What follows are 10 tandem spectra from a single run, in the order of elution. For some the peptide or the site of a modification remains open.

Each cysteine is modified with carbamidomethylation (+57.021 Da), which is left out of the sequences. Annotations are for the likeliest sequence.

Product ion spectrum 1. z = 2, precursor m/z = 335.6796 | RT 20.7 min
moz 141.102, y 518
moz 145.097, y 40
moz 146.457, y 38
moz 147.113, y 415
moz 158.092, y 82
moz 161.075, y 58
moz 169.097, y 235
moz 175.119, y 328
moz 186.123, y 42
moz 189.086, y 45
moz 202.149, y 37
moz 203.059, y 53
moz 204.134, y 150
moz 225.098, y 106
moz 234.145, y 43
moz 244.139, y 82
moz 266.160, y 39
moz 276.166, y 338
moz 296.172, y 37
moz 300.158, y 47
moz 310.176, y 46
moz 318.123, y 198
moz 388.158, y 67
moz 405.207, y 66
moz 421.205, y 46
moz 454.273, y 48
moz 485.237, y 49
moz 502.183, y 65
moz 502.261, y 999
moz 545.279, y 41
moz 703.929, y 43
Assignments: none made
Peptide candidates: no reliable match

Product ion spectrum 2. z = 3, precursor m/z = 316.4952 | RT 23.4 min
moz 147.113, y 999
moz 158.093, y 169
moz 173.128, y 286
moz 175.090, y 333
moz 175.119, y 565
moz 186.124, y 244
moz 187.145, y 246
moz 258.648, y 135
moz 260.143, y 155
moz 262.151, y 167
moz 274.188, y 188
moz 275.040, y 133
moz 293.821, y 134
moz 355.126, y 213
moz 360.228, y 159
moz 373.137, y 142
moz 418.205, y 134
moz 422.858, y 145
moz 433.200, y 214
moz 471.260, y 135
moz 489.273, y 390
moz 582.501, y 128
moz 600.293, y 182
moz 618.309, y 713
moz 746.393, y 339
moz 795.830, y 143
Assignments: none made
Peptide candidates: no confident match

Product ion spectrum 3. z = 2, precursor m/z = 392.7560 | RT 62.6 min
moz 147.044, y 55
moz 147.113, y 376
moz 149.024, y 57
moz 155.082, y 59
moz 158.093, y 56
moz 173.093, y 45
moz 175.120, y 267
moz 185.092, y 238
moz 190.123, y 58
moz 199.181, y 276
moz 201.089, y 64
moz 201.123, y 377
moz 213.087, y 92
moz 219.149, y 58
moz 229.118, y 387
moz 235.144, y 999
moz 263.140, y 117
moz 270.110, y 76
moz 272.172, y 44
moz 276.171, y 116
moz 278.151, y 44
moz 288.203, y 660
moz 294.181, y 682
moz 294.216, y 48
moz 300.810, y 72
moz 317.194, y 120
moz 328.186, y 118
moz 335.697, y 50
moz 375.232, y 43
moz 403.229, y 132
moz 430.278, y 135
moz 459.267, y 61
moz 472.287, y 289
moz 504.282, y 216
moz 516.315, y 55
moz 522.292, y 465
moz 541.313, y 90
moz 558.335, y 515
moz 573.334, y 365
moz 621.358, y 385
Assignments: 175.120 -> y1 +R; 317.194 -> y3 +AA; 430.278 -> y4 +I; 558.335 -> y5 +Q; 158.093 -> y1-NH3; 541.313 -> y5-NH3; 199.181 -> a2
Peptide candidates:
- LIQIAAR [moderate, 75%]
- something unlisted [very weak, 25%]
Another precursor seems to contribute: DPGLDLR (2+), giving 213.087 -> b2; 270.110 -> b3; 288.203 -> y2; 403.229 -> y3; 516.315 -> y4; 573.334 -> y5

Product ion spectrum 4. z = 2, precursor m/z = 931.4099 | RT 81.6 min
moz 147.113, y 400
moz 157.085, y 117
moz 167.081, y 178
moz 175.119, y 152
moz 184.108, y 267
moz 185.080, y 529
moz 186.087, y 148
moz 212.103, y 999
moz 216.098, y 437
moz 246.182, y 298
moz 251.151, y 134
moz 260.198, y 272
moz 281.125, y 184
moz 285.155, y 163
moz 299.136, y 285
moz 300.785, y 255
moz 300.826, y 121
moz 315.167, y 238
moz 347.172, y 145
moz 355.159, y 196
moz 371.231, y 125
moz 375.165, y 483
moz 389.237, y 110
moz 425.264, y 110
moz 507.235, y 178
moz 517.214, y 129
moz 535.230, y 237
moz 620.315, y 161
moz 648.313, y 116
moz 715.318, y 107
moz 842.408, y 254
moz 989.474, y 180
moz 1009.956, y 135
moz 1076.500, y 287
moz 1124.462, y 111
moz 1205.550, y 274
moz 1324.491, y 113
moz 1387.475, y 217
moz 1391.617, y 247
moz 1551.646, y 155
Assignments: none made
Peptide candidates: unidentified

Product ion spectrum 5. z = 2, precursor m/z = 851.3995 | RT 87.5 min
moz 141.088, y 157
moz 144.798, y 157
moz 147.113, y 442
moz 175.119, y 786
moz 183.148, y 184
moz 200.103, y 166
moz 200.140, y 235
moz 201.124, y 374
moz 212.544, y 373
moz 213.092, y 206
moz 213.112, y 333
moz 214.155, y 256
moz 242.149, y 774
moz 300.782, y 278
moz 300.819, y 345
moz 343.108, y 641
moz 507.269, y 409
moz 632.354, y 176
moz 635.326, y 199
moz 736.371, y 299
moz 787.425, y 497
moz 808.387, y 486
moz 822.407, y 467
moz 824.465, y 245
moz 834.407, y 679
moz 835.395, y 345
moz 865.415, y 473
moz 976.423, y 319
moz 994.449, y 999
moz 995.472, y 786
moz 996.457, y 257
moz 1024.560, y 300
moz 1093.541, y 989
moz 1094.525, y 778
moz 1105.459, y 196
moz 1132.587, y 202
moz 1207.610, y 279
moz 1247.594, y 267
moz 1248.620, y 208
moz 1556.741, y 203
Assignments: none made
Peptide candidates: not identified

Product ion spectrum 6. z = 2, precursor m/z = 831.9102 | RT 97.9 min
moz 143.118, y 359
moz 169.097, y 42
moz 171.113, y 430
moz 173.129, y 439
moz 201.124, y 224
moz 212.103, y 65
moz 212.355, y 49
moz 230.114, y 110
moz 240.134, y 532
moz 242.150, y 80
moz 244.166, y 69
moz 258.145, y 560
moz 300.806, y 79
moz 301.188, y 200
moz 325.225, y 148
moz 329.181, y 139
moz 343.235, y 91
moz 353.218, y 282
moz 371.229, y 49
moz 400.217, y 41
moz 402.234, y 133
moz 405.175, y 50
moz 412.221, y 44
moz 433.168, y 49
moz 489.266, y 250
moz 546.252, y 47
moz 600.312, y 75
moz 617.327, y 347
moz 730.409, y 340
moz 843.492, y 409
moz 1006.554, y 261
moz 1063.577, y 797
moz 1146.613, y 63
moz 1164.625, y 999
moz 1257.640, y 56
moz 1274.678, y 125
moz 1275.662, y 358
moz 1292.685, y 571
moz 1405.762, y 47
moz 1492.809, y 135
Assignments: none made
Peptide candidates: no peptide assigned
Several fragments fit a peptide of similar m/z: AVSIQTGYLIQSTGPK (2+), giving 171.113 -> b2; 244.166 -> y2; 258.145 -> b3; 301.188 -> y3; 371.229 -> b4; 402.234 -> y4; 489.266 -> y5; 617.327 -> y6; 730.409 -> y7; 843.492 -> y8; 1006.554 -> y9; 1063.577 -> y10; 1164.625 -> y11; 1292.685 -> y12; 1405.762 -> y13; 1492.809 -> y14

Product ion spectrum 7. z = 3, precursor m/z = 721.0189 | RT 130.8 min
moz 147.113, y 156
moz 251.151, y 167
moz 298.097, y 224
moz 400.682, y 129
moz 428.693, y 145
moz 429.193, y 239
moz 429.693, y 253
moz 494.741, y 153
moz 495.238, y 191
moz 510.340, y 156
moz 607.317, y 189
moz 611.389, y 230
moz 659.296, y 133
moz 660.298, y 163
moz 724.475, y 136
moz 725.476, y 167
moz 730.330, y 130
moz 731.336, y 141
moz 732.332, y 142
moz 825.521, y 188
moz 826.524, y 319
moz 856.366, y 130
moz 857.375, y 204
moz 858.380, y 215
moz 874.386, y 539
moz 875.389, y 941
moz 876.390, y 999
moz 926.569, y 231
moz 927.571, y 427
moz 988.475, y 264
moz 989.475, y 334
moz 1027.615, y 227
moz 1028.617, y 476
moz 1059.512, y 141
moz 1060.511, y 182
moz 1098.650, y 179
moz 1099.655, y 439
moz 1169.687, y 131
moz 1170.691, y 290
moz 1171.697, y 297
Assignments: none made
Peptide candidates: none found

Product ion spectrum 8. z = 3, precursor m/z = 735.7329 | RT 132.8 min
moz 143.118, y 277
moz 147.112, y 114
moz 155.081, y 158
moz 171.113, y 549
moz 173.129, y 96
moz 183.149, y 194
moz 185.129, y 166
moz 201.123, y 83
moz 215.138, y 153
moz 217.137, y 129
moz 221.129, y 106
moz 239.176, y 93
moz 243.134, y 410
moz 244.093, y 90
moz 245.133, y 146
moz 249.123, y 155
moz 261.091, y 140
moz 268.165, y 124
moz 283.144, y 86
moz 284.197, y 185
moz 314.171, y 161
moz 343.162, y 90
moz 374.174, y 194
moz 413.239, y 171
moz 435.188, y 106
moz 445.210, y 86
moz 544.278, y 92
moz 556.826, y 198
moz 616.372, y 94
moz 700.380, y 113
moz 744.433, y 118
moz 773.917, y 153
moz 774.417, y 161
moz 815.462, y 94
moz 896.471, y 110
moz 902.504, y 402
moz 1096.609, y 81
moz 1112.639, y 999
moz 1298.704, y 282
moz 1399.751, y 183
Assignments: 616.372 -> y5; 902.504 -> y8 +AQS; 171.113 -> b2 +LG; 413.239 -> b4 +EL; 143.118 -> a2
Peptide candidates:
- LGELKEQYAASLAQSEAKLR [weak, 60%]
- something unlisted [weak, 40%]

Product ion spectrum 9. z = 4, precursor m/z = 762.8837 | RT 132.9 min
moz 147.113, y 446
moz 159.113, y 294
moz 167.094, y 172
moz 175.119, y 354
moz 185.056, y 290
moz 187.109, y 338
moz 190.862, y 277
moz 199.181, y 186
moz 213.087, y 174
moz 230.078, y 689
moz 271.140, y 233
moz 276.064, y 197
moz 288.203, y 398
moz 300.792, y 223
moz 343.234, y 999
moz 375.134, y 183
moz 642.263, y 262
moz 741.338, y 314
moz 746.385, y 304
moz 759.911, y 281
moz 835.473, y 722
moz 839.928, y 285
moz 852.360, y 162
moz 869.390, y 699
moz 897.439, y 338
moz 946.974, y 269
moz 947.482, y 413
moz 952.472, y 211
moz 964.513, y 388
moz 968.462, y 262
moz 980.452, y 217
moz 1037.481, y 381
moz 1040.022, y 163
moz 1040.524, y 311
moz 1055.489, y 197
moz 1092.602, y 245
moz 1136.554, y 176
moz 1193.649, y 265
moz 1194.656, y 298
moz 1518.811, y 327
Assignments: none made
Peptide candidates: unassigned

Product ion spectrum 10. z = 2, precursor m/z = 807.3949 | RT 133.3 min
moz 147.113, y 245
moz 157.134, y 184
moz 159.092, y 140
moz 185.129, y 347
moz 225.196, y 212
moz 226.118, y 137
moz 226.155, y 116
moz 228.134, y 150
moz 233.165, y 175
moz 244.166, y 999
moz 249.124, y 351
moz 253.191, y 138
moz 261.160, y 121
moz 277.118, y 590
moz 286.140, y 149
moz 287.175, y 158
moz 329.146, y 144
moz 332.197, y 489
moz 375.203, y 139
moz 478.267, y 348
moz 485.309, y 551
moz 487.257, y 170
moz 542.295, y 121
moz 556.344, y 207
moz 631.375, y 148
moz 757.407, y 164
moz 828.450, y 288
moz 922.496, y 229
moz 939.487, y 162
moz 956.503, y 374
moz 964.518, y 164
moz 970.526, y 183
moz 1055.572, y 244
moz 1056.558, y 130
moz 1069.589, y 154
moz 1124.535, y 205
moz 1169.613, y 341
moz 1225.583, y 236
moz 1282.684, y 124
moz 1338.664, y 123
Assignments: none made
Peptide candidates: unidentified
Several fragments fit a peptide of similar m/z: LAFLNVQAAEEALPK (2+), giving 147.113 -> y1; 185.129 -> b2; 244.166 -> y2; 332.197 -> b3; 757.407 -> y7; 828.450 -> y8; 956.503 -> y9; 1055.572 -> y10; 1169.613 -> y11

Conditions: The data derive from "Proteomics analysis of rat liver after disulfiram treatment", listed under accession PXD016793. Material from Rattus norvegicus was analysed. Experimental condition: strain: Sprague-Dawley; material: liver; treatment: none (standard diet alone); dose: 0 mg/kg body weight; medium: standard diet; time: 12 weeks. The sample was digested using trypsin. Fragmentation by HCD; spectra measured on Q Exactive.